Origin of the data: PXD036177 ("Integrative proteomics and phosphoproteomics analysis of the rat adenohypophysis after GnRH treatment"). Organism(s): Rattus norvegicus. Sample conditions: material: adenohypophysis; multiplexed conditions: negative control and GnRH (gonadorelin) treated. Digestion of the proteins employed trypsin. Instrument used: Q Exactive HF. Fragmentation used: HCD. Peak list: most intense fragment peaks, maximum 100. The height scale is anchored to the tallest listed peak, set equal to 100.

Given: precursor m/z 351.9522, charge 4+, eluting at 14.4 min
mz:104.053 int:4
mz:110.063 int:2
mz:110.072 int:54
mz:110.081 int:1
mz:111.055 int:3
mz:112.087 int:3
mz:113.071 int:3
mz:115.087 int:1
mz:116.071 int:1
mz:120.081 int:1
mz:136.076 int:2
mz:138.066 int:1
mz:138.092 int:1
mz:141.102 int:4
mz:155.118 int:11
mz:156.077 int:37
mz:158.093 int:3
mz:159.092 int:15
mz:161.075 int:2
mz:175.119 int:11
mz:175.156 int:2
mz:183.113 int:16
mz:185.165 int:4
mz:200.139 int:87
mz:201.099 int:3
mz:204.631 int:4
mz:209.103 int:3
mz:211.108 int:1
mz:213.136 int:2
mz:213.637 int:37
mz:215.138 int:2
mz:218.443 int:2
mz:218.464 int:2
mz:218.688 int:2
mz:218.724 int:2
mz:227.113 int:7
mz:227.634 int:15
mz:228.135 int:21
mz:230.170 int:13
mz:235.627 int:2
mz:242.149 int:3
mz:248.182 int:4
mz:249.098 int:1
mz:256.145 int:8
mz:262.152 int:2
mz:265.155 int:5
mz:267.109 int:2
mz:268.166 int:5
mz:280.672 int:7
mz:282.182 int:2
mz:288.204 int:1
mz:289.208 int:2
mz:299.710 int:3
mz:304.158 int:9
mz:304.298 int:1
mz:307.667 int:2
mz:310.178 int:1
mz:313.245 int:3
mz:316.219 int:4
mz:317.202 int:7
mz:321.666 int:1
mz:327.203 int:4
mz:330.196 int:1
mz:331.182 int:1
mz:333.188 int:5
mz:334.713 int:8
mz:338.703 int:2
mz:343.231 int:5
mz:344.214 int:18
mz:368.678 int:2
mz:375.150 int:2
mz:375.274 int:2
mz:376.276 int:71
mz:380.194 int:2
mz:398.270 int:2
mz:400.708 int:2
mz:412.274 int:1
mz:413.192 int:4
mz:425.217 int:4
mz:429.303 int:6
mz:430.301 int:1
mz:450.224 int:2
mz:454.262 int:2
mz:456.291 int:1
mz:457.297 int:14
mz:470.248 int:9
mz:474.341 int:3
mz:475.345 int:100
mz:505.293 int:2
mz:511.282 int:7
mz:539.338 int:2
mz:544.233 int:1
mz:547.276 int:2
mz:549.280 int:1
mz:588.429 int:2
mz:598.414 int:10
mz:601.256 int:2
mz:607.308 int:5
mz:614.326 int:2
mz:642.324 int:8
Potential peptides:
#1 [TMT6plex]-NIVLEHHASR (fairly confident, 90%)
PTMs: a TMT 6/10/11-plex tag on the N-terminus
Elemental formula: C58[13C]4H102N19[15N]O17
Calculated mass: 1403.7836 Da
Share of listed intensity explained: 22%
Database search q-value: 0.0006
Source protein: Heparan sulfate proteoglycan 2 (Hspg2, F1LTJ5)
Termini: one end was not made by the enzyme
Residues whose order the peaks leave open: none
Peak identities:
- 110.072: imm H
- 344.214: b(1)
- 457.297: b(2)
- 230.170: cleaved tag
- 175.119: y(1)
- 470.248: y(4)
- 304.158: y(5)++
- 227.113: y(4)-NH3++
- 429.303: a(2)
- 333.188: y(3)
- 607.308: y(5)
- 425.217: y(7)++
- 316.219: a(1)
- 112.087: imm R-NH3
- 158.093: y(1)-NH3
- 235.627: y(4)++
- 368.678: y(6)++
- 539.338: b(3)-NH3
- 262.152: y(2)